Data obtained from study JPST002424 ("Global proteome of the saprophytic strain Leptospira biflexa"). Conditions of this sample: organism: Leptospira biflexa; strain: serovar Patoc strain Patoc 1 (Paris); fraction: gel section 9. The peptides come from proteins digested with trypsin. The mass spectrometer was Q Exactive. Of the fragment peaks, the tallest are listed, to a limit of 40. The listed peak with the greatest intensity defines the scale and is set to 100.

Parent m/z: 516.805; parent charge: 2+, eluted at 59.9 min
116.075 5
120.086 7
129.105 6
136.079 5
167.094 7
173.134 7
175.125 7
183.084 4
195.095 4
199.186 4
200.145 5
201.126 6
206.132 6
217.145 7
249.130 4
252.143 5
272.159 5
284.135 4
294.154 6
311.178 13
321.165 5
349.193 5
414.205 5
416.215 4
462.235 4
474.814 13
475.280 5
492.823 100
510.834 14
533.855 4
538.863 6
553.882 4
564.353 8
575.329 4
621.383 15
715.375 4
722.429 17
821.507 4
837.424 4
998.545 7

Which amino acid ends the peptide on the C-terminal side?
Arginine, symbol R.

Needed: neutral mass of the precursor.
1031.595 Da. Working: subtract the proton mass 1.00728 from the m/z, then multiply by 2.

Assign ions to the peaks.
y1 (175.125), y4 (564.353), y5 (621.383), y6 (722.429), y7 (821.507), b3 (311.178), y2-NH3 (321.165), b3-NH3 (294.154), imm Y (136.079)

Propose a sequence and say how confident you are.
1. NPVTGILYR (99%)

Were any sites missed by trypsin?
The peptide contains none.

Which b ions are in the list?
b3.

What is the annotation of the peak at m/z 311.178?
m/z 311.178 is due to b3, that is, the first 3 residues (NPV), charge 1+.

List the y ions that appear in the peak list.
y1, y4, y5, y6 and y7.